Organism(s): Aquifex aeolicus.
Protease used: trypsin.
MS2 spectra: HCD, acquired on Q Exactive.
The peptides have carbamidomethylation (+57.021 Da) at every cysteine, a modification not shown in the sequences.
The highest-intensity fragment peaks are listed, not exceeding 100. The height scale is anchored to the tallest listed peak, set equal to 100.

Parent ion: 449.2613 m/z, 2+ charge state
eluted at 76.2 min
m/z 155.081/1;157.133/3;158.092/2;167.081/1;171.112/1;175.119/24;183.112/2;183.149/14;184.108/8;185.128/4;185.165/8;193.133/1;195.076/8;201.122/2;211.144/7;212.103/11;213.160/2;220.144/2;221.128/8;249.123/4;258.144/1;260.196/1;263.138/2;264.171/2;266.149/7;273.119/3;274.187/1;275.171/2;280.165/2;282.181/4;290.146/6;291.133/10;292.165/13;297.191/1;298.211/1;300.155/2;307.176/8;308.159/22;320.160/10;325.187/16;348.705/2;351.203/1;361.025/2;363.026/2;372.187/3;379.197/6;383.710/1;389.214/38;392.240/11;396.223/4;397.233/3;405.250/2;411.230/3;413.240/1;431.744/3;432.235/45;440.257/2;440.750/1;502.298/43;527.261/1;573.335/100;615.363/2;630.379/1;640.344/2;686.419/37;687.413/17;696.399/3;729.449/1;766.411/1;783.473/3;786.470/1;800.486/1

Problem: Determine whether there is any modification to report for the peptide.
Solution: No reportable modification.

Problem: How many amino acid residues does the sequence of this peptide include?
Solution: Peptide length = 8 residues.

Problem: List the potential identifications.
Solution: NPLAIVDR
Match probability: 99%
Alternatives: none

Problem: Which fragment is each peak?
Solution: 157.133: internal LA-28, 158.092: y1-17, 175.119: y1, 183.149: internal PL-28, 184.108: a2, 185.128: internal LA, 185.165: internal IV-28, 195.076: b2-17, 211.144: internal PL, 212.103: b2, 213.160: internal IV, 273.119: y2-17, 282.181: internal PLA, 290.146: y2, 297.191: a3, 298.211: internal LAI, 307.176: b3-18, 308.159: b3-17, 325.187: b3, 372.187: y3-17, 379.197: b4-17, 389.214: y3, 392.240: y7^2+, 396.223: b4, 440.257: precursor-18^2+, 440.750: precursor-17^2+, 502.298: y4, 573.335: y5, 686.419: y6, 783.473: y7

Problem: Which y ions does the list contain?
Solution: y1, y2, y3, y4, y5, y6 and y7.

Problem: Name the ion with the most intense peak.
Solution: m/z: 573.335 | Ion: y5 | Description: the last 5 residues (AIVDR), charge 1+